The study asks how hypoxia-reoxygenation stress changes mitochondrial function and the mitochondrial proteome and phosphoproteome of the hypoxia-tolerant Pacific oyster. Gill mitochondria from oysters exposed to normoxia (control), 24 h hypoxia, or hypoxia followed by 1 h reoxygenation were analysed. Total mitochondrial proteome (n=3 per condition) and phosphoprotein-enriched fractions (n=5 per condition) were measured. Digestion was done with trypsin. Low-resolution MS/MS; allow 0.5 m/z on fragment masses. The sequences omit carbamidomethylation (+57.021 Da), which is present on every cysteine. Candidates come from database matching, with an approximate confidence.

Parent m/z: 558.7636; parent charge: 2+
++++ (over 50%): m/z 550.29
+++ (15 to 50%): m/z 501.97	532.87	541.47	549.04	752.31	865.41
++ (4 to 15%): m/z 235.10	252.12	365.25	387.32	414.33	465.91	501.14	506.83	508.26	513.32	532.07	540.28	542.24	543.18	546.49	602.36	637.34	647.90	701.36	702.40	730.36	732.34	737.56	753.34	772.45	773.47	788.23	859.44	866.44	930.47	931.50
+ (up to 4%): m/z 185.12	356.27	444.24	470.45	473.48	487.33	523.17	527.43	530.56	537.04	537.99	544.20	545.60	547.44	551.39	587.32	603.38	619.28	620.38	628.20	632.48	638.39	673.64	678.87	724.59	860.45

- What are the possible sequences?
  #1 NHIDEFWR - 99%

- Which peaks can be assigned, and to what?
  m/z 508.26: y3 +FWR
m/z 637.34: y4 +E
m/z 752.31: y5 +D
m/z 865.41: y6 +I
m/z 501.97: y7 2+ +H
m/z 252.12: b2 +NH
m/z 365.25: b3 +I
m/z 619.28: y4-H2O
m/z 620.38: y4-NH3
m/z 235.10: b2-NH3
m/z 638.39: y4 isotope
m/z 753.34: y5 isotope
m/z 866.44: y6 isotope

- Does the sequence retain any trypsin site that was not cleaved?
  The peptide contains none.

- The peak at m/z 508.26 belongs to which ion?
  m/z 508.26 corresponds to y3, i.e. the last 3 residues (FWR), charge 1+.